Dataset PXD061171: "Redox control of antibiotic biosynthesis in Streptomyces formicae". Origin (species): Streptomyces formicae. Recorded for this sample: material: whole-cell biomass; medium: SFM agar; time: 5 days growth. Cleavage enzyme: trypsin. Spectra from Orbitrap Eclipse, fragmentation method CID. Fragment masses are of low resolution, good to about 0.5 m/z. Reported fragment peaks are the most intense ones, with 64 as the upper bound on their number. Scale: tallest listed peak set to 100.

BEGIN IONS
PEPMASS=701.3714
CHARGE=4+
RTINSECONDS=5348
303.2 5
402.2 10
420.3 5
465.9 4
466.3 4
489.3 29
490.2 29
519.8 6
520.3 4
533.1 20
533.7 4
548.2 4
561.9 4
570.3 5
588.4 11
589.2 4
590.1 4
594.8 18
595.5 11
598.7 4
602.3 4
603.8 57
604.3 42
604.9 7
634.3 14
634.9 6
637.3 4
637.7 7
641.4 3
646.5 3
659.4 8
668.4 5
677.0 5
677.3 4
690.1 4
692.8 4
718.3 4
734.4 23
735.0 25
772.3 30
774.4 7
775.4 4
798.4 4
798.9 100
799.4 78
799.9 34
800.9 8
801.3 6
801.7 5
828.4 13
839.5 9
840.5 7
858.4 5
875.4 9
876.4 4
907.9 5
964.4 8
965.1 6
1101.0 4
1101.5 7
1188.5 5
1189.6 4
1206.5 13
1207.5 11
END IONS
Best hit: [TMTpro]-DLLHAIATGAEAEPSFTDGLSVQR, confident, 99%
Chemical formula: C116[13C]7H197N31[15N]2O41 | Monoisotopic mass: 2801.4520 Da | Matched intensity: 45% | Bonds covered: 14 of 23 | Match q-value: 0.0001 | Source protein: Oxidoreductase (KY5_6929, A0A291QK96) | Location: 365-388 | Taxon: Streptomyces formicae | Measured neutral mass: 2801.456 Da
Annotation: y2 at 303.2, y3 at 402.2, y4 at 489.3, y5 at 602.3, y6 at 659.4, y7 at 774.4, y8 at 875.4, y11 at 1206.5, y11^2 at 603.8, y12^2 at 668.4, b1 at 420.3, b2 at 533.1, b3 at 646.5, b7^2 at 519.8, b10^2 at 634.3, b12^2 at 734.4, b13^2 at 798.9, b16^2 at 964.4, b19^2 at 1101.0, y6-H2O at 641.4, y8-NH3 at 858.4, y11-H2O at 1188.5, y7+i at 775.4, y8+i at 876.4, y11+i at 1207.5